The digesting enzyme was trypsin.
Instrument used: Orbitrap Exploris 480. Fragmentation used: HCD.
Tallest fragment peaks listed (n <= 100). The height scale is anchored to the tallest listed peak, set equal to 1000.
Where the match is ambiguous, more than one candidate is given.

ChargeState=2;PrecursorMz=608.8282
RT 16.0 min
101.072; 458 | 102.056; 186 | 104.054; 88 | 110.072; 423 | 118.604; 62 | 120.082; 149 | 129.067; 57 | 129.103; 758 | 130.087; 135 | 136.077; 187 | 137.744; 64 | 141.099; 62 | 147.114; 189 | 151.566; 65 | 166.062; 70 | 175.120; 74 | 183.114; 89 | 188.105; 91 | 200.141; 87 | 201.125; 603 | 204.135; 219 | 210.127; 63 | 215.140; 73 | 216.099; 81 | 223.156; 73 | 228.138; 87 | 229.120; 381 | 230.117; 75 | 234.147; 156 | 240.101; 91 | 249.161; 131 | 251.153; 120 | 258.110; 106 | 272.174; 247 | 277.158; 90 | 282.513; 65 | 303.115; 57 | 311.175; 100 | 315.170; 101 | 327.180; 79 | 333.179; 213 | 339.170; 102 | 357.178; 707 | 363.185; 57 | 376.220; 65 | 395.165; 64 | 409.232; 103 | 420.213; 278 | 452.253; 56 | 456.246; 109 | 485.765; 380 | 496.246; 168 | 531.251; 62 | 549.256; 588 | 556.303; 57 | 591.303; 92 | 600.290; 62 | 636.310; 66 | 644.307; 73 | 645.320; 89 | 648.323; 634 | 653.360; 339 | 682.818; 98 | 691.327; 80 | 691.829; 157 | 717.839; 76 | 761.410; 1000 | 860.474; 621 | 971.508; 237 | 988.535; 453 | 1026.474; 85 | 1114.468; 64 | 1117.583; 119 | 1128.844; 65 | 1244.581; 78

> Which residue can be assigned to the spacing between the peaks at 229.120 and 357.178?
Gap: 128.058 | Match: glutamine (Q) | Residue mass: 128.059

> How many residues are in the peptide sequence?
11 residues long.

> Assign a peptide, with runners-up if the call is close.
#1 VEQVLVEGESK (99%)

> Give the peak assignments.
101.07 is imm. Q; 102.06 is imm. E; 129.10 is y1-H2O; 130.09 is y1-NH3; 147.11 is y1; 200.14 is int. QV-CO; 201.13 is a2; 228.14 is int. QV; 229.12 is b2; 230.12 is int. EQ-CO; 234.15 is y2; 240.10 is int. EQ-H2O; 258.11 is int. EQ; 339.17 is b3-H2O; 357.18 is b3; 363.19 is y3; 420.21 is y4; 456.25 is b4; 485.77 is y9-H2O++; 531.25 is y5-H2O; 549.26 is y5; 648.32 is y6; 761.41 is y7; 860.47 is y8; 971.51 is y9-NH3; 988.54 is y9; 1117.58 is y10

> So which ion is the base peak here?
m/z 761.410 is y7: the last 7 residues (LVEGESK), charge 1+.

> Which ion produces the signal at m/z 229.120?
The ion b2 accounts for m/z 229.120: the first 2 residues (VE), charge 1+.

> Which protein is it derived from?
tRNA-2-methylthio-N(6)-dimethylallyladenosine synthase (miaB, A0A1M6BN26, Desulfofundulus thermosubterraneus), residues 387 to 397.